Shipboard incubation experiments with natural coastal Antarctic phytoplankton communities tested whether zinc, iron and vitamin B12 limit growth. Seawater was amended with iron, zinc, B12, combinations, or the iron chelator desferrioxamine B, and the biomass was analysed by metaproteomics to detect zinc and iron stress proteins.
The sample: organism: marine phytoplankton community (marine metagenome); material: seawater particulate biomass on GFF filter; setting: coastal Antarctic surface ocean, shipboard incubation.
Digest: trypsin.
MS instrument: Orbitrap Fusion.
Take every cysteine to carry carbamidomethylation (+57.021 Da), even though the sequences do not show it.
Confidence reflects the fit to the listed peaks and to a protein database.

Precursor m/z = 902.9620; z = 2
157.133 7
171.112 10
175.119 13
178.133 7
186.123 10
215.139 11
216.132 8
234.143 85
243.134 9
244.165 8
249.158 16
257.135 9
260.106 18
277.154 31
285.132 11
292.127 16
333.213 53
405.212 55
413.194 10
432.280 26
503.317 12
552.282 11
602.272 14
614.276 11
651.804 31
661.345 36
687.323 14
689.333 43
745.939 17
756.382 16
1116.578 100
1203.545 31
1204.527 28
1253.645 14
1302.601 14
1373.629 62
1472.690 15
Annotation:
1116.578	y11
234.143	y2
1373.629	b12
405.212	b3
333.213	y3
689.333	b5
661.345	a5
651.804	b11++
1203.545	b10
277.154	b2
432.280	y4
292.127	int YQ
756.382	y14-NH3++
249.158	a2
1472.690	b13
1253.645	y12
687.323	b12++
1302.601	b11
602.272	b10++
503.317	y5
552.282	b4
285.132	int FH
614.276	int PDSTNV
171.112	int VA
413.194	int QFH
216.132	y2-H2O
Peptide matches:
* LYQFHPDSTNVAVVSK 0.99
Modified residues: none | Calculated mass: 1803.9155 Da | Precursor error: -3.4 ppm | Explained intensity: 84% | Cleavages seen: 9 of 15 | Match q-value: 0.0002 | Order not shown by the fragments: L1-Y2, P6-N10, S15-K16